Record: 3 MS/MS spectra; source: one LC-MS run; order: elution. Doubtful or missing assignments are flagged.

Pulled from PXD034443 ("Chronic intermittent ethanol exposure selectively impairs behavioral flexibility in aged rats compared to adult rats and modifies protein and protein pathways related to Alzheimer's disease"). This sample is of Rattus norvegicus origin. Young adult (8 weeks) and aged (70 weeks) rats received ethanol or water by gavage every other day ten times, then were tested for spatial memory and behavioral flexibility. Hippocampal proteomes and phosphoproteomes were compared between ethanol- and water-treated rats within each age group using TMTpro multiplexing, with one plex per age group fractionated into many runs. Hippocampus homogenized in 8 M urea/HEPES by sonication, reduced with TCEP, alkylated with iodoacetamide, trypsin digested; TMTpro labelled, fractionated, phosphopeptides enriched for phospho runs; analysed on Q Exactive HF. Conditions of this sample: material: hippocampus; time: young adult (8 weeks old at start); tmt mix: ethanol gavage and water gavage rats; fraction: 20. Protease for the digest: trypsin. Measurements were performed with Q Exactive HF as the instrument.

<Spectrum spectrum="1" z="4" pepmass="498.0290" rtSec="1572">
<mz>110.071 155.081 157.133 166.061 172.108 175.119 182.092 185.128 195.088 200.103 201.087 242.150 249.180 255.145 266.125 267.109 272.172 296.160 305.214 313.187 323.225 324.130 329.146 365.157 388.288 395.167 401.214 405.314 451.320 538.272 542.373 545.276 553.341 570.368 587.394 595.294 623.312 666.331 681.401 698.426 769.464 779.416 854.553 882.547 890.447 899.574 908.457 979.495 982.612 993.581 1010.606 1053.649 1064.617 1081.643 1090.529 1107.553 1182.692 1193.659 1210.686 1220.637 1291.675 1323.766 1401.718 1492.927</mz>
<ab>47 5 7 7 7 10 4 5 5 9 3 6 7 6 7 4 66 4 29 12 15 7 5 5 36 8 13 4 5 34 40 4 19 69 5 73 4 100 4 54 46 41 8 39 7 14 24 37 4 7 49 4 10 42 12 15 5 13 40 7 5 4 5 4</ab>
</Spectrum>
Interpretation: (+304.21)-KHQALQAEIAGHEPR, probability 55% or K(+304.21)HQALQAEIAGHEPR, probability 40%
Same sequence; the site is what is uncertain.
Labelled peaks, taking the likeliest candidate: 175.119 [y1], 272.172 [y2], 401.214 [y3], 538.272 [y4], 595.294 [y5], 666.331 [y6], 779.416 [y7], 908.457 [y8], 979.495 [y9], 1107.553 [y10], 1220.637 [y11], 1291.675 [y12], 570.368 [b2], 698.426 [b3], 769.464 [b4], 882.547 [b5], 1010.606 [b6], 1081.643 [b7], 1210.686 [b8], 1323.766 [b9], 255.145 [y2-NH3], 890.447 [y8-H2O], 1090.529 [y10-NH3], 545.276 [y10-H2O^2+], 1401.718 [y13-H2O], 553.341 [b2-NH3], 681.401 [b3-NH3], 993.581 [b6-NH3], 1064.617 [b7-NH3], 1193.659 [b8-NH3], 405.314 [a1], 542.373 [a2], 854.553 [a5], 982.612 [a6], 1053.649 [a7], 1182.692 [a8], 157.133 [internal AL-CO], 172.108 [internal QA-CO], 185.128 [internal AL], 195.088 [internal GH], 200.103 [internal QA], 201.087 [internal AE], 242.150 [internal LQ], 266.125 [internal HQ], 267.109 [internal HE], 313.187 [internal QAL], 324.130 [internal GHE], 329.146 [internal QAE], 395.167 [internal AGHE], 110.071 [immonium H], 305.214 [cleaved tag]

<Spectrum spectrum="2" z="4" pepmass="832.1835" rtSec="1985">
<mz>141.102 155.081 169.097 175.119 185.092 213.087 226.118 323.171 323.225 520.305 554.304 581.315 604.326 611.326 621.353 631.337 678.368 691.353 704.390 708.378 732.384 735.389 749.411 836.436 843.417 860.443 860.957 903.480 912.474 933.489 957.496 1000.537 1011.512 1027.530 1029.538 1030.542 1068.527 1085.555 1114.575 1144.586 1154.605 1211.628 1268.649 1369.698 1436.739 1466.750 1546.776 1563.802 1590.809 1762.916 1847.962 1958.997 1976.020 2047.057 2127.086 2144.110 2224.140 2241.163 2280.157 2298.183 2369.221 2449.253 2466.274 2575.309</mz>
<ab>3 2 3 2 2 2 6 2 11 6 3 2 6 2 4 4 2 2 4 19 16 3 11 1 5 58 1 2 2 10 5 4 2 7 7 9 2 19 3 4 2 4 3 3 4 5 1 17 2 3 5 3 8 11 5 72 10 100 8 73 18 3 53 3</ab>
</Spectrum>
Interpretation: no reliable match

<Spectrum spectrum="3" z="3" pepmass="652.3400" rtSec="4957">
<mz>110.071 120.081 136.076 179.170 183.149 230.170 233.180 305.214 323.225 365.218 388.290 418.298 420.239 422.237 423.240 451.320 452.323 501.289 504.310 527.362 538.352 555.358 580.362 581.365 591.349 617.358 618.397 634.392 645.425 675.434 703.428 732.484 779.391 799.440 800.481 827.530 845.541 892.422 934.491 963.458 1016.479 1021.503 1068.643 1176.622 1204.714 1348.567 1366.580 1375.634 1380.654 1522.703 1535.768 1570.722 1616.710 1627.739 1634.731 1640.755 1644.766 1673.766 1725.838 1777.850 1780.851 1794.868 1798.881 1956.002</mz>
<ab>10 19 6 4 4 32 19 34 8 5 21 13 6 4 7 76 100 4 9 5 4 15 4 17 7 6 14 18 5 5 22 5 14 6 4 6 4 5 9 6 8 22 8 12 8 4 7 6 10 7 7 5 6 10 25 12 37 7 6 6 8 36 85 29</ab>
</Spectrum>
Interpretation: none found